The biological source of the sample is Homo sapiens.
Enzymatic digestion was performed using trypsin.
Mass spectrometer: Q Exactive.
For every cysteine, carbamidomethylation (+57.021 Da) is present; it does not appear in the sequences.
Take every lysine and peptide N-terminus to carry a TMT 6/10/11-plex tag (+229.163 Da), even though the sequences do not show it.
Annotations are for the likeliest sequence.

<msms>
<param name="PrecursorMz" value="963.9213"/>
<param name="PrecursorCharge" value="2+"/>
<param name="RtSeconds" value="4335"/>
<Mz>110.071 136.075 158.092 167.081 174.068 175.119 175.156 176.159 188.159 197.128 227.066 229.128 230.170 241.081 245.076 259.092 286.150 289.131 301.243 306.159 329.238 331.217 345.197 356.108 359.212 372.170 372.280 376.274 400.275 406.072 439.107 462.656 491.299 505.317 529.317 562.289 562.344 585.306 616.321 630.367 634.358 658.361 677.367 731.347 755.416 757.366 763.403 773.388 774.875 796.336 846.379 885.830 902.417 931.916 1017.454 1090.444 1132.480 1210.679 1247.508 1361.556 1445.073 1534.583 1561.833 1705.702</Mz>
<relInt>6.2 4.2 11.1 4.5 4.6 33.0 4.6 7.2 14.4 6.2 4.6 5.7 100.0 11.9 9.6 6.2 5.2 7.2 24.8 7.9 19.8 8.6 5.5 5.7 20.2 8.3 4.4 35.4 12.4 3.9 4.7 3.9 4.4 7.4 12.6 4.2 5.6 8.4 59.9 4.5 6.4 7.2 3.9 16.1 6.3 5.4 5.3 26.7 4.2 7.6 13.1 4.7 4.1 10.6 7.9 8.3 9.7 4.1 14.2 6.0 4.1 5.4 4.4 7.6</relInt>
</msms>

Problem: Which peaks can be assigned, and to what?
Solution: 175.119 y1 +R | 306.159 y2 +M | 329.238 b1 +V | 400.275 b2 +A | 529.317 b3 +E | 658.361 b4 +E | 773.388 b5 +D | 1017.454 b7 +ED | 1132.480 b8 +D | 1247.508 b9 +D | 1361.556 b11 +GG | 158.092 y1-NH3 | 289.131 y2-NH3 | 616.321 y6-CH4SO | 731.347 y7-CH4SO | 846.379 y8-CH4SO | 1090.444 y10-CH4SO | 1534.583 y14-CH4SO | 301.243 a1 | 372.280 a2 | 630.367 a4 | 931.916 prec-CH4SO++ | 230.170 tag ion

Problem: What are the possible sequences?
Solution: VAEEDEDDDGGIM(+15.99)MR - 0.98

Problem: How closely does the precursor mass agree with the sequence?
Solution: With a calculated m/z of 963.9166, the error comes to +4.9 ppm.

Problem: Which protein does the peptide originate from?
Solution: Sodium/hydrogen exchanger 1 (SLC9A1, P19634), residues 751 to 765.